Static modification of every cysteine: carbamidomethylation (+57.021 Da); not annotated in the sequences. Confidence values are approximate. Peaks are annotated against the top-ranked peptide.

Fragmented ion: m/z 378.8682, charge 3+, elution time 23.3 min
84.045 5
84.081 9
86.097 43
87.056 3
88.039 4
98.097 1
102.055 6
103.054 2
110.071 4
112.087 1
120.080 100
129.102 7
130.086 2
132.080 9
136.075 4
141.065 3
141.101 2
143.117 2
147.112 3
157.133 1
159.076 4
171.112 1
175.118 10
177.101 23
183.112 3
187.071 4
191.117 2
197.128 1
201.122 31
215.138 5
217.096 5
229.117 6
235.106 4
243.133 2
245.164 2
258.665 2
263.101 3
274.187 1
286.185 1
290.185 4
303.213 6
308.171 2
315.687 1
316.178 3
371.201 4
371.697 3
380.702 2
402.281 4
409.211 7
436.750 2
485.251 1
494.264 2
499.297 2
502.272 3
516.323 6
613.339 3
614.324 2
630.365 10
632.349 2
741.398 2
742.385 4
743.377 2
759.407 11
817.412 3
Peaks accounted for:
147.112,y_1
303.213,y_2
402.281,y_3
516.323,y_4
258.665,y_4^2+
630.365,y_5
315.687,y_5^2+
759.407,y_6
436.750,y_7^2+
494.264,y_8^2+
263.101,b_2
129.102,y_1-H2O
130.086,y_1-NH3
286.185,y_2-NH3
499.297,y_4-NH3
613.339,y_5-NH3
741.398,y_6-H2O
742.385,y_6-NH3
371.201,y_6-H2O^2+
371.697,y_6-NH3^2+
235.106,a_2
201.122,DL-CO internal
215.138,LE-CO internal
229.117,DL internal
243.133,LE internal
84.045,immonium E-H2O
84.081,immonium K-NH3
86.097,immonium L/I
87.056,immonium N
88.039,immonium D
102.055,immonium E
112.087,immonium R-NH3
120.080,immonium F
What it could be: {"FDLENNVRK": "almost certain, 99%"}
Mods: none
Chemical formula: C49H79N15O16
Theoretical neutral mass: 1133.5829 Da
Error: -0.1 ppm
Intensity explained: 72%
Bond coverage: 8 of 8
From protein: Phosphomannomutase (PTTT1_LOCUS18831, A0A8J9SUG9)
Position in protein: 32-40
Neutral mass: 1133.583 Da

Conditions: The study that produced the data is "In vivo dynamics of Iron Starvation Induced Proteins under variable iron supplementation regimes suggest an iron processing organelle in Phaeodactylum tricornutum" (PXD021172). Organism of origin: Phaeodactylum tricornutum. Conditions of this sample: material: cells. Enzyme: trypsin. Instrument of acquisition: Q Exactive Plus.